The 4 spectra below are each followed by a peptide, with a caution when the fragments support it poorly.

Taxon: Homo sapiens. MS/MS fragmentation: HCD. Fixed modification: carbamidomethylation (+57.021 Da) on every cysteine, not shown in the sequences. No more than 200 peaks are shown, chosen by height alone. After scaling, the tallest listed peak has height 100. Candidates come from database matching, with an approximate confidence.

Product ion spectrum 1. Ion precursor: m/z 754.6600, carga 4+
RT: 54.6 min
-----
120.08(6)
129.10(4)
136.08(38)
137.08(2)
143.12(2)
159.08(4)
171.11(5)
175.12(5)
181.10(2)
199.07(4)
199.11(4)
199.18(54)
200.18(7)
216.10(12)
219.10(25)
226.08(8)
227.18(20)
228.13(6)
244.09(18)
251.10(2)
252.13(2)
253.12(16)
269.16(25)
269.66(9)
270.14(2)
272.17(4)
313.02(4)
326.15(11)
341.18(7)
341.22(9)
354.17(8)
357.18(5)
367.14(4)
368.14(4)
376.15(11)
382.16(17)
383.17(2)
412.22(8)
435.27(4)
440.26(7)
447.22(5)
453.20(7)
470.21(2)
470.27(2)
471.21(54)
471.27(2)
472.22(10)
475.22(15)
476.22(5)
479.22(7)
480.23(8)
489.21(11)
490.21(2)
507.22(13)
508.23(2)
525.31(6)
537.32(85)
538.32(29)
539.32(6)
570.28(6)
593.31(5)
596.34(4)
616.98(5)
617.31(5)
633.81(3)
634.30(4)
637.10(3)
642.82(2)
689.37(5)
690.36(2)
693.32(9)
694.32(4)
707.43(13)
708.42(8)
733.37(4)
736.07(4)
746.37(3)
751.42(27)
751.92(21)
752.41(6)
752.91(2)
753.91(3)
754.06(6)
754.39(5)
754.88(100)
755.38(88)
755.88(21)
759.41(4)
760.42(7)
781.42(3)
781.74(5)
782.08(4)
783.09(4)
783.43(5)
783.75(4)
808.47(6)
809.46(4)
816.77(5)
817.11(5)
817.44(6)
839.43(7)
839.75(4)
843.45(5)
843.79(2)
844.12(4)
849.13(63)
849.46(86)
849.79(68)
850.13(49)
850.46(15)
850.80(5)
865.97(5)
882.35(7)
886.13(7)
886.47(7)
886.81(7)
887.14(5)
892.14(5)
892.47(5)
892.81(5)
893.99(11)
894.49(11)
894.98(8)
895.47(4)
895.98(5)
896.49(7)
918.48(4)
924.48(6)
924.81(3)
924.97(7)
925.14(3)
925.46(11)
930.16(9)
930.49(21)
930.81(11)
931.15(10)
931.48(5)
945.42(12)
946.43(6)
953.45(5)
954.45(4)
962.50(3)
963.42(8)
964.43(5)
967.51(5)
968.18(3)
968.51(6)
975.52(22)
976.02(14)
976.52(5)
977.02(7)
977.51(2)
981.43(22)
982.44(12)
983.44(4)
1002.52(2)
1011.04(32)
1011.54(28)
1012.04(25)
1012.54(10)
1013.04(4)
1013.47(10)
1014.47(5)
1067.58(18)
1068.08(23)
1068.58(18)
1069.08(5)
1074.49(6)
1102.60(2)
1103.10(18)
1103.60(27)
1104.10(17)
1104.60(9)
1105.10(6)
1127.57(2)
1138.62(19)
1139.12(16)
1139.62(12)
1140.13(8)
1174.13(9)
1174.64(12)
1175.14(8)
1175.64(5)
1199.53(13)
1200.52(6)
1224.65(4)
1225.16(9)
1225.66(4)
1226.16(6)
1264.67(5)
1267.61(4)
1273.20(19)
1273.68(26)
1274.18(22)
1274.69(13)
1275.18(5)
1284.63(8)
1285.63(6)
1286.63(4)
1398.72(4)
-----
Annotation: 865.97 = y_15++, 1103.60 = y_20++, 736.07 = y_20+++, 1225.16 = y_23++, 930.49 = y_26+++, 968.18 = y_27+++, 227.18 = b_2, 341.22 = b_3, 470.27 = b_4, 967.51 = y_17-NH3++, 199.18 = a_2, 120.08 = imm. F, 136.08 = imm. Y, 137.08 = imm. Y 13C, 200.18 = a_2 13C, 968.51 = y_27+++ 13C, 1104.10 = y_20++ 13C, 1104.60 = y_20++ 13C2, 1105.10 = y_20++ 13C3, 1225.66 = y_23++ 13C, 1226.16 = y_23++ 13C2
ID: IINEPTAAAIAYGLDRRGAGERNVLIFD
Confidence in the match: 60%
Lower-ranked matches: none of these (prob. 40%)

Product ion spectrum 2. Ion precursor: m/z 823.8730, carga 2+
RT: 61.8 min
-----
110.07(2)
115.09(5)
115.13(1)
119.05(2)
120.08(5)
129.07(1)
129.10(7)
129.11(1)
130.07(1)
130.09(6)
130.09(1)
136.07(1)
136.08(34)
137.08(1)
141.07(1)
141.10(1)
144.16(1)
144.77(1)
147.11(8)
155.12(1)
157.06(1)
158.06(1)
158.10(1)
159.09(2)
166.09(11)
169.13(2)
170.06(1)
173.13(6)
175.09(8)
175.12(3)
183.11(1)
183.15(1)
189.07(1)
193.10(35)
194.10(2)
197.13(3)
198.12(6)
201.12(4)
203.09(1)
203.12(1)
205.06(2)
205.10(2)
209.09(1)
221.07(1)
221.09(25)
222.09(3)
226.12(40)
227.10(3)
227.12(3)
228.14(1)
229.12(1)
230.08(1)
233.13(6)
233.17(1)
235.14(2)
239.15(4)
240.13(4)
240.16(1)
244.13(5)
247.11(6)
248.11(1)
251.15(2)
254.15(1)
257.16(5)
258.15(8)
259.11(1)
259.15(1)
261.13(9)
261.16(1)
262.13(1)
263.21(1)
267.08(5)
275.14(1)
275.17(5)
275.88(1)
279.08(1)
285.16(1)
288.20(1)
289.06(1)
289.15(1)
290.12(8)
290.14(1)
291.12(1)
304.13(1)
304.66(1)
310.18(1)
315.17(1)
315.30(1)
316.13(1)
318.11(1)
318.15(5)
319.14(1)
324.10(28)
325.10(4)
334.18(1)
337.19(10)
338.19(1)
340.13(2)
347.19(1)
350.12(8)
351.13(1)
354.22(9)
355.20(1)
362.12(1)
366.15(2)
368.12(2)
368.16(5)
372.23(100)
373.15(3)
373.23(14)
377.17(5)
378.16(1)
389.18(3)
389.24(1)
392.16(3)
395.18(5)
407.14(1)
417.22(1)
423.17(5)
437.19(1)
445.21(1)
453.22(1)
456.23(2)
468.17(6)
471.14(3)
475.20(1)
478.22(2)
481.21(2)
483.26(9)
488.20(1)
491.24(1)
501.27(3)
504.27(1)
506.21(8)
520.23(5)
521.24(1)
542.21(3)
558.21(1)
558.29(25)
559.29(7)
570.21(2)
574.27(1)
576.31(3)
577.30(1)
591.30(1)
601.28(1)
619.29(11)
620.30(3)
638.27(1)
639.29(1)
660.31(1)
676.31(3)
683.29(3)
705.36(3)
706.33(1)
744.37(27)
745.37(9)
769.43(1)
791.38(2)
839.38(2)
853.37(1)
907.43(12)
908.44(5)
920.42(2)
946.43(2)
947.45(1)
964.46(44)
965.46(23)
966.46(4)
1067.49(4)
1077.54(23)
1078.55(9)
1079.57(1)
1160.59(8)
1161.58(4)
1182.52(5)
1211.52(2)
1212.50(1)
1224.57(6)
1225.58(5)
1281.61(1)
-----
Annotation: 147.11 = y_1, 275.17 = y_2, 372.23 = y_3, 501.27 = y_4, 558.29 = y_5, 744.37 = y_6, 907.43 = y_7, 964.46 = y_8, 1077.54 = y_9, 1224.57 = y_10, 324.10 = b_2, 423.17 = b_3, 570.21 = b_4, 683.29 = b_5, 129.10 = y_1-H2O, 130.09 = y_1-NH3, 257.16 = y_2-H2O, 258.15 = y_2-NH3, 354.22 = y_3-H2O, 355.20 = y_3-NH3, 483.26 = y_4-H2O, 445.21 = y_7-H2O++, 506.21 = b_4-CH4SO, 619.29 = b_5-CH4SO, 839.38 = b_7-CH4SO, 395.18 = a_3, 542.21 = a_4, 193.10 = int GY-CO, 198.12 = int PQ-CO, 209.09 = int EP-H2O, 221.09 = int GY, 226.12 = int PQ, 227.10 = int EP, 233.13 = int M[Oxidation]L-CO, 247.11 = int VM[Oxidation], 261.13 = int M[Oxidation]L, 318.15 = int M[Oxidation]LG, 334.18 = int LGY, 373.15 = int WGE, 417.22 = int VM[Oxidation]LG, 481.21 = int M[Oxidation]LGY, 520.23 = int CVM[Oxidation]L, 136.08 = imm. Y, 159.09 = imm. W, 137.08 = imm. Y 13C, 194.10 = int GY-CO 13C, 222.09 = int GY 13C, 227.12 = int PQ 13C, 259.15 = y_2-NH3 13C, 262.13 = int M[Oxidation]L 13C, 325.10 = b_2 13C, 373.23 = y_3 13C, 521.24 = int CVM[Oxidation]L 13C, 559.29 = y_5 13C, 620.30 = b_5-CH4SO 13C, 745.37 = y_6 13C, 908.44 = y_7 13C, 965.46 = y_8 13C, 966.46 = y_8 13C2, 1078.55 = y_9 13C, 1225.58 = y_10 13C
ID: YCVM[Oxidation]LGYWGEPQK
Confidence in the match: 99%

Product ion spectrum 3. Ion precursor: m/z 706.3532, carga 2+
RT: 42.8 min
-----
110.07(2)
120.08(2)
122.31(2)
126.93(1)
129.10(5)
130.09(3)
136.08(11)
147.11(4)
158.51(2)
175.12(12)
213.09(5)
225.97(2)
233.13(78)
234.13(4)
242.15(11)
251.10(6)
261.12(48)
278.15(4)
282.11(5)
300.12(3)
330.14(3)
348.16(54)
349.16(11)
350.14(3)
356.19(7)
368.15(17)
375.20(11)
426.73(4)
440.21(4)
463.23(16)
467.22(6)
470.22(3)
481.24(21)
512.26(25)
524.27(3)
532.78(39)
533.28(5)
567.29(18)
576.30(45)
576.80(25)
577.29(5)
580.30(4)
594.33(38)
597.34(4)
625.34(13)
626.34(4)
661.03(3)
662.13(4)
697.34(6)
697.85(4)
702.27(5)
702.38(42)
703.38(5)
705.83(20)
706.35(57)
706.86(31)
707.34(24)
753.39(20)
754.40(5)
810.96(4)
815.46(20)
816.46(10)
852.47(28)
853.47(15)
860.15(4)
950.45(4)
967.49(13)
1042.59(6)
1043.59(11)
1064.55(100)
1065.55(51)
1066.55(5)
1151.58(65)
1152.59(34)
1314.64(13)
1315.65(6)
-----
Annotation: 175.12 = y_1, 375.20 = y_3, 512.26 = y_4, 625.34 = y_5, 753.39 = y_6, 852.47 = y_7, 426.73 = y_7++, 967.49 = y_8, 1064.55 = y_9, 532.78 = y_9++, 1151.58 = y_10, 576.30 = y_10++, 1314.64 = y_11, 261.12 = b_2, 348.16 = b_3, 950.45 = y_8-NH3, 524.27 = y_9-NH3++, 567.29 = y_10-H2O++, 330.14 = b_3-H2O, 233.13 = a_2, 697.34 = precursor-H2O++, 706.35 = precursor++, 213.09 = int PD, 242.15 = int QI, 251.10 = int YS, 440.21 = int PDVQ, 110.07 = imm. H, 136.08 = imm. Y, 234.13 = a_2 13C, 349.16 = b_3 13C, 533.28 = y_9++ 13C, 576.80 = y_10++ 13C, 577.29 = y_10++ 13C2, 626.34 = y_5 13C, 697.85 = precursor-H2O++ 13C, 754.40 = y_6 13C, 853.47 = y_7 13C, 1065.55 = y_9 13C, 1066.55 = y_9 13C2, 1152.59 = y_10 13C, 1315.65 = y_11 13C
ID: PYSPDVQIHAER
Confidence in the match: 99%

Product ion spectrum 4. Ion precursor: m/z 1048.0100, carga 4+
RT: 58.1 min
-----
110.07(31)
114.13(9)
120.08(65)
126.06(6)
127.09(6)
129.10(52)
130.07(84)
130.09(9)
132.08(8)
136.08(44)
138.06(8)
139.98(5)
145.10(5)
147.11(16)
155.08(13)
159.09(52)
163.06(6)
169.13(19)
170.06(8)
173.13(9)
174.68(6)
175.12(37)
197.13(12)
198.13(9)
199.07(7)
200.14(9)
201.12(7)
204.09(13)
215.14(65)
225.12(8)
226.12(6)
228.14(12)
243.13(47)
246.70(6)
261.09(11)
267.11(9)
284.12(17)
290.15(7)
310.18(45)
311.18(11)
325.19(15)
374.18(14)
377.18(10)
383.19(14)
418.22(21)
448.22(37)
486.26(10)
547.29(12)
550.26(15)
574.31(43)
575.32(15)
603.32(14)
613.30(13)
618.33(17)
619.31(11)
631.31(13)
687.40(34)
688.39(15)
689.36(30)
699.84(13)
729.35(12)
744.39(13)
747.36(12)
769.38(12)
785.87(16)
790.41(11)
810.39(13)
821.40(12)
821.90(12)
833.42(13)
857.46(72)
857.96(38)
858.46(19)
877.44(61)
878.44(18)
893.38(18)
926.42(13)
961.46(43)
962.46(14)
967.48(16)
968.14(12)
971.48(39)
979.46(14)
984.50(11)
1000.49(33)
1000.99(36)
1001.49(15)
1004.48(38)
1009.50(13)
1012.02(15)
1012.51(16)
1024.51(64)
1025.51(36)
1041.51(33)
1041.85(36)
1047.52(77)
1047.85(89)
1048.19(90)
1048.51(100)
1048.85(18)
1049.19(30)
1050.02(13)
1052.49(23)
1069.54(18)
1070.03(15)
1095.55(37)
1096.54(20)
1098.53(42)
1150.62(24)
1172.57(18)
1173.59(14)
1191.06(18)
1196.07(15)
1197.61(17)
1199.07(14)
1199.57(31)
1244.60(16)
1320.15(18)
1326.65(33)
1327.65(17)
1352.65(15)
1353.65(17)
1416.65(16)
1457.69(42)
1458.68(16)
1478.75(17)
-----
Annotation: 147.11 = y_1, 310.18 = y_2, 961.46 = y_7, 1098.53 = y_8, 1197.61 = y_9, 1326.65 = y_10, 1457.69 = y_11, 729.35 = y_11++, 785.87 = y_12++, 821.40 = y_13++, 1012.02 = y_17++, 1199.07 = y_20++, 1320.15 = y_22++, 1095.55 = y_27+++, 790.41 = b_7, 129.10 = y_1-H2O, 130.09 = y_1-NH3, 325.19 = int PVQ, 374.18 = int ELM, 110.07 = imm. H, 120.08 = imm. F, 136.08 = imm. Y, 311.18 = y_2 13C, 821.90 = y_13++ 13C, 962.46 = y_7 13C, 1012.51 = y_17++ 13C, 1199.57 = y_20++ 13C, 1327.65 = y_10 13C
ID: VYRLGSNDKEIM[Oxidation]KELMENGPVQALMEVHEDFFLYK
Confidence in the match: 85%
Lower-ranked matches: none of these (prob. 15%)